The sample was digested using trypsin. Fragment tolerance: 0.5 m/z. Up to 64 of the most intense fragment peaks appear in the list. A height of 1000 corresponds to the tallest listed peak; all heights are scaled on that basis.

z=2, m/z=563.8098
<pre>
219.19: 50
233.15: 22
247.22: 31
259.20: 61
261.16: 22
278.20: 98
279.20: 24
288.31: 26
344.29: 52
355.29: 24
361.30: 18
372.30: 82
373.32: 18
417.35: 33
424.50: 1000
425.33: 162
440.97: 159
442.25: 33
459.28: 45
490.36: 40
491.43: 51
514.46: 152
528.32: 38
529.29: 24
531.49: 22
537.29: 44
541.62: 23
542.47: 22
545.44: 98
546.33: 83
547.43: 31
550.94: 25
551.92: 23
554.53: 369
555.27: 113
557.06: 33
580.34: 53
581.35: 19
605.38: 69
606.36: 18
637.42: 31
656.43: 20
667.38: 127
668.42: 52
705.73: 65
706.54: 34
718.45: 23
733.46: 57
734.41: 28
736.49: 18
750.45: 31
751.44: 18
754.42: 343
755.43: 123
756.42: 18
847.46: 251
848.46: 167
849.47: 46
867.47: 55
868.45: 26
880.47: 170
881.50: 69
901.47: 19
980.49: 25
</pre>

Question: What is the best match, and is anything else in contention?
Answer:
* VFFKDETIK - secure, 99%

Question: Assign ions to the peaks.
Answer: 554.53 precursor-H2O++ | 880.47 y7 | 440.97 y7++ | 514.46 y8++ | 881.50 y7 M+1 | 605.38 y5 | 733.46 y6 | 867.47 b7 | 344.29 y3-NH3 | 219.19 a2 | 490.36 y4 | 247.22 b2 | 637.42 b5 | 734.41 y6 M+1 | 868.45 b7 M+1 | 980.49 b8 | 606.36 y5 M+1 | 361.30 y3

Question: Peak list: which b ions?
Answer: b2, b5, b7 and b8.

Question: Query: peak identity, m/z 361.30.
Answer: That peak, m/z 361.30, is y3: the last 3 residues (TIK), charge 1+.